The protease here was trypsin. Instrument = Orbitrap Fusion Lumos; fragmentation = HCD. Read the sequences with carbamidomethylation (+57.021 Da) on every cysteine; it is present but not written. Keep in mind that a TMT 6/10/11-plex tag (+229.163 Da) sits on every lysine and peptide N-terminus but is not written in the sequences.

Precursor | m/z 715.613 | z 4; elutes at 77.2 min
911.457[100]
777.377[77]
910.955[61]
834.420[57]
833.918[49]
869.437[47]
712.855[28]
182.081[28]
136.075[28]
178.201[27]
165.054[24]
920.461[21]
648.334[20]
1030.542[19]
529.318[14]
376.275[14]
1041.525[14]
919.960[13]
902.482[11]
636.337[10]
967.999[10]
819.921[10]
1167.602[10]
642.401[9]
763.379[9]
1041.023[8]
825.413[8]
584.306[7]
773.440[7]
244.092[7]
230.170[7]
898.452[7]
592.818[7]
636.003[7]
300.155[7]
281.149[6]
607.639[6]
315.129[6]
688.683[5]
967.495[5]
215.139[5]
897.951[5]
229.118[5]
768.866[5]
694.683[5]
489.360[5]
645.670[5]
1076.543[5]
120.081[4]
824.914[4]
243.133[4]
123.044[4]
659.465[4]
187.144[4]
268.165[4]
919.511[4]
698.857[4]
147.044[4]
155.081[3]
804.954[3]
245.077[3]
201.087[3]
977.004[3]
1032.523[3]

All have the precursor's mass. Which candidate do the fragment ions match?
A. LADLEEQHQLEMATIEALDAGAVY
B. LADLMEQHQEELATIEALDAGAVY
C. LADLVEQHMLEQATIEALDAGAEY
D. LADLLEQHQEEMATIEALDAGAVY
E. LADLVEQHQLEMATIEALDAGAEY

Option B, LADLMEQHQEELATIEALDAGAVY. Tally of matched b and y ions: 9 for A, 17 for B, 3 for C, 9 for D and 3 for E.

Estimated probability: 0.99
Fragment matches: 136.075 [imm. Y], 182.081 [y1], 187.144 [internal TI-CO], 201.087 [internal EA], 215.139 [internal TI], 229.118 [internal DL], 230.170 [whole tag], 243.133 [internal EL], 244.092 [internal DAG], 281.149 [y2], 300.155 [internal ADL], 315.129 [internal DAGA], 529.318 [b3], 584.306 [b8²⁺], 642.401 [b4], 648.334 [b9²⁺], 712.855 [b10²⁺], 768.866 [b11-NH3²⁺], 773.440 [b5], 777.377 [b11²⁺], 824.914 [b12-H2O²⁺], 825.413 [b12-NH3²⁺], 833.918 [b12²⁺], 834.420 [b12²⁺+i], 869.437 [b13²⁺], 902.482 [b6], 910.955 [b14-H2O²⁺], 911.457 [b14-H2O²⁺+i], 919.960 [b14²⁺], 920.461 [b14²⁺+i], 967.495 [b15-H2O²⁺], 967.999 [b15-H2O²⁺+i], 1030.542 [b7], 1041.023 [b16²⁺], 1041.525 [b16²⁺+i], 1076.543 [b17²⁺], 1167.602 [b8]